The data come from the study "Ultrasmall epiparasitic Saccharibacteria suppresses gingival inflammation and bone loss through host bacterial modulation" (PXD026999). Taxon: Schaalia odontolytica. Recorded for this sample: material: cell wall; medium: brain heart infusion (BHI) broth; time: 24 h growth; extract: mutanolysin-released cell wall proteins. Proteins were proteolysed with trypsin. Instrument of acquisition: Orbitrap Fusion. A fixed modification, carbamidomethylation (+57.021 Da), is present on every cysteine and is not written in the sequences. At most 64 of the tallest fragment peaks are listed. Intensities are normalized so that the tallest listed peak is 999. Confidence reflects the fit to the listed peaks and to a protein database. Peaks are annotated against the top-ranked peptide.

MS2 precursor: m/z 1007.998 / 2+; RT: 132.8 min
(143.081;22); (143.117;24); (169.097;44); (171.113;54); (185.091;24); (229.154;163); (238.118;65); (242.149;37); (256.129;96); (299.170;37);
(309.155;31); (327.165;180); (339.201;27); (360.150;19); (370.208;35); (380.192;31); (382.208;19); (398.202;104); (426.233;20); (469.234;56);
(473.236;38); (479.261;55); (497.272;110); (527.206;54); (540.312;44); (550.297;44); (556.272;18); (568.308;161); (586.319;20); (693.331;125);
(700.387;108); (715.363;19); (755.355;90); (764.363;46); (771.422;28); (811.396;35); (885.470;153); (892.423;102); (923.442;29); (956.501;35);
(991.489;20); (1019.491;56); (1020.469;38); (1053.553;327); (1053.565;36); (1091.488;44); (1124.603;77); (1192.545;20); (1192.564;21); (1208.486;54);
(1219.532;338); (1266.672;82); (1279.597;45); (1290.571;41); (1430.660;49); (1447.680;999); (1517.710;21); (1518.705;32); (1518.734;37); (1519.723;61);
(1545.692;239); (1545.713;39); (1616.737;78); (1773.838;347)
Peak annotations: 1447.680: y14, 1773.838: y18, 327.165: int(APSA), 229.154: y2, 568.308: b7, 497.272: b6, 892.423: y8, 256.129: int(APS), 755.355: y7, 238.118: int(APS-H2O), 479.261: b6-H2O, 171.113: b2, 527.206: int(PDDAQ), 1430.660: y14-NH3, 1279.597: y12, 169.097: int(AP), 540.312: a7, 550.297: b7-H2O, 242.149: b3, 1518.705: y15, 339.201: b4, 185.091: int(PS), 143.117: a2, 143.081: int(AA), 1192.564: y11, 426.233: b5, 991.489: y9, 360.150: int(ASSN), 556.272: int(PASSNV)
Match: AVAPSAAPASSNVHPDDAQPL (0.99)
Modifications: none
Chemical formula: C86H135N25O31
Theoretical neutral mass: 2013.9756 Da
Explained intensity: 54%
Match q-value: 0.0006
Protein: ABC transporter ATP-binding protein (APY09_03485, A0A0V8RZG1)
Position in protein: 21-41
Measured neutral mass: 2013.981 Da
Residues the ladder does not order: A1-V2, P8-A9, S11-N12, P15-Q19, P20-L21